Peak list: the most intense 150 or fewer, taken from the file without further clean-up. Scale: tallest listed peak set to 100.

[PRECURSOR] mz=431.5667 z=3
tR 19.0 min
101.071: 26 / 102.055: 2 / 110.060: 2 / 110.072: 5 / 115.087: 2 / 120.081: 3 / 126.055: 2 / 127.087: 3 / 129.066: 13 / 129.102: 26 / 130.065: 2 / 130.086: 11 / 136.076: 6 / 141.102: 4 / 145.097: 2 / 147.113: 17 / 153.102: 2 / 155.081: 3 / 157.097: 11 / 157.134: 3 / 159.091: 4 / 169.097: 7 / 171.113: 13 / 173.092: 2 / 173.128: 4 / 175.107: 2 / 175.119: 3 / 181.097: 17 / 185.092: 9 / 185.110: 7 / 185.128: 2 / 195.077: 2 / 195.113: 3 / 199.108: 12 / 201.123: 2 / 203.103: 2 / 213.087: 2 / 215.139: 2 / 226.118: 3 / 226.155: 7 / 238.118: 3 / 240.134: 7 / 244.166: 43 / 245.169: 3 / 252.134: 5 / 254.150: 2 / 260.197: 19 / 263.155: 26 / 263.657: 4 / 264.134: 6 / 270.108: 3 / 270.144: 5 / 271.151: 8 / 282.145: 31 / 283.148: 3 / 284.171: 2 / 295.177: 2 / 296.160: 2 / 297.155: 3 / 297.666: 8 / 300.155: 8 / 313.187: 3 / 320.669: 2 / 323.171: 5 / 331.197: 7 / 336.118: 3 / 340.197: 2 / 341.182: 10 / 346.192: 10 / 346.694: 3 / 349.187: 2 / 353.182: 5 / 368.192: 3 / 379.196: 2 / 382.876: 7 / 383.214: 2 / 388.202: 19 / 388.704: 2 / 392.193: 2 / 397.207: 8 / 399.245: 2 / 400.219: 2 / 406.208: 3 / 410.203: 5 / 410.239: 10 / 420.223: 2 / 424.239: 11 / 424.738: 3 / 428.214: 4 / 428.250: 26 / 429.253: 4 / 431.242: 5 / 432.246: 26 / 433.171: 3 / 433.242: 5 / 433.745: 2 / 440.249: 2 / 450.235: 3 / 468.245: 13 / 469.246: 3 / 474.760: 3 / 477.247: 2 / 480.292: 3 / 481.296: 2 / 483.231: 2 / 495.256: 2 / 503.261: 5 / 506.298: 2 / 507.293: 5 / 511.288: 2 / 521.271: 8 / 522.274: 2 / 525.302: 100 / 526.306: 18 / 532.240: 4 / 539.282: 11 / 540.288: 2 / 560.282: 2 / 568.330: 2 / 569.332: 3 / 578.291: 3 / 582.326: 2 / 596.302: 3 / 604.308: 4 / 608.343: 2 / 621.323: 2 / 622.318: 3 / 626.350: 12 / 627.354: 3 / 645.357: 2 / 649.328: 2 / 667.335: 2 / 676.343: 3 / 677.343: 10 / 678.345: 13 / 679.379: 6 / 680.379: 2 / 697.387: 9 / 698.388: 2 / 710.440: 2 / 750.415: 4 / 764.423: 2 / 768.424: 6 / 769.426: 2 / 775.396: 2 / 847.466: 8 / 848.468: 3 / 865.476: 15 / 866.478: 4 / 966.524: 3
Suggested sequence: GAPTTPAATPPSPK [0.99]
Error: +0.8 ppm
Intensity explained: 69%
Bonds covered: 12 of 13
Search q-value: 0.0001
Source protein: Nascent polypeptide-associated complex subunit alpha, muscle-specific form (NACA, E9PAV3)
Protein's organism: Homo sapiens
Order taken from the database: G1-A2
Fragment assignments:
y1	147.113
y2	244.166
y3	331.197
y4	428.250
y5	525.302
y5^2+	263.155
y6	626.350
y7	697.387
y8	768.424
y9	865.476
y9^2+	433.242
y10	966.524
b2	129.066
b3	226.118
b5	428.214
b7	596.302
b8	667.335
y1-H2O	129.102
y1-NH3	130.086
y2-H2O	226.155
y3-H2O	313.187
y3-H2O^2+	157.097
y4-H2O	410.239
y5-H2O	507.293
y5-H2O^2+	254.150
y6-H2O	608.343
y7-H2O	679.379
y8-H2O	750.415
y9-H2O	847.466
y9-H2O^2+	424.239
y10-H2O^2+	474.760
b5-H2O	410.203
b7-H2O	578.291
b8-H2O	649.328
a2	101.071
a5	400.219
int(AP-CO)	141.102
int(AT-CO)	145.097
int(AT-H2O)	155.081
int(AP)	169.097
int(PT-CO)	171.113
int(AT)	173.092
int(TT-CO)	175.107
int(PT-H2O)	181.097
int(PS)	185.092
int(PP)	195.113
int(PT)	199.108
int(TT)	203.103
int(PAA)	240.134
int(APT-H2O)	252.134
int(PPS-H2O)	264.134
int(APT)	270.144
int(PPS)	282.145
int(TPP)	296.160
int(PTT)	300.155
int(TPAA)	341.182
int(PPSP)	379.196
int(PTTP)	397.207
int(PTTPA)	468.245
int(PTTPAA)	539.282
y2 iso1	245.169
y5^2+ iso1	263.657
int(PPS) iso1	283.148
y9-H2O^2+ iso1	424.738
y4 iso1	429.253
y9^2+ iso1	433.745
int(PTTPA) iso1	469.246
y5 iso1	526.306
int(PTTPAA) iso1	540.288
y6 iso1	627.354
y7-H2O iso1	680.379
y7 iso1	698.388
y8 iso1	769.426
y9-H2O iso1	848.468
y9 iso1	866.478

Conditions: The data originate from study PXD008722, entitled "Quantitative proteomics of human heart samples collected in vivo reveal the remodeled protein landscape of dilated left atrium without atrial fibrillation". The sample was sourced from Homo sapiens. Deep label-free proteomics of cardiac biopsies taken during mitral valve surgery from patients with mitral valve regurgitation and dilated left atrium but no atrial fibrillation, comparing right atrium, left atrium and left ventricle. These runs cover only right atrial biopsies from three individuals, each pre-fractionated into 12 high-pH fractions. Recorded for this sample: material: right atrium biopsy; clinical group: mitral valve regurgitation; fraction: 10. The sample was digested using trypsin. Instrument and fragmentation method: Q Exactive, HCD.